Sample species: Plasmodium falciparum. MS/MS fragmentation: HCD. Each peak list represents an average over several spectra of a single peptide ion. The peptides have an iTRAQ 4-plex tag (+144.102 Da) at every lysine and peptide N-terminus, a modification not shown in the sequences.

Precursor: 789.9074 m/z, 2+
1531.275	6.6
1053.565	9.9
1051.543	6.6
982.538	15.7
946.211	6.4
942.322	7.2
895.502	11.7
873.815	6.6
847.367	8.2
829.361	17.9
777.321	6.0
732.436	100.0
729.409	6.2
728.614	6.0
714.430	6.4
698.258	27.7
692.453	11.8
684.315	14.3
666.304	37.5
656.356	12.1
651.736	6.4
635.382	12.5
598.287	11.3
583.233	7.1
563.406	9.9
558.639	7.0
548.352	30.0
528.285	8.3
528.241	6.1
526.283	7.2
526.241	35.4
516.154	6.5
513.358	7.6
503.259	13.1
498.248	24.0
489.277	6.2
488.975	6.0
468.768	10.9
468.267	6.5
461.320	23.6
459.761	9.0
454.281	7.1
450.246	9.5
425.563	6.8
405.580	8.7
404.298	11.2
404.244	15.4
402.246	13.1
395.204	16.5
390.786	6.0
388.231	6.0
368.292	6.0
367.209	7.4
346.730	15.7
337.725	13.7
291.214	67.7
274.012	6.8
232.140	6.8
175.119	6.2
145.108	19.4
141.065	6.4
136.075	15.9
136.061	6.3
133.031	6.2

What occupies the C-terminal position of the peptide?
K (lysine).

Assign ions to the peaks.
  732.436 y6
  291.214 y1
  666.304 b5-H2O
  526.241 b3
  548.352 y4
  498.248 a3
  461.320 y3
  145.108 tag ion
  829.361 b6-H2O
  395.204 b2
  136.075 Y immonium
  982.538 y8
  684.315 b5
  635.382 y5
  895.502 y7
  404.298 y2
  1053.565 y9
  847.367 b6
  367.209 a2
  232.140 b1
  714.430 y6-H2O

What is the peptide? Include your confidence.
SYMASYPSSGIK
Probability: 0.99

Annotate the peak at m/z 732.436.
The signal at m/z 732.436 corresponds to y6, namely the last 6 residues (PSSGIK), charge 1+.

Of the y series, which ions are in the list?
y1, y2, y3, y4, y5, y6, y7, y8 and y9.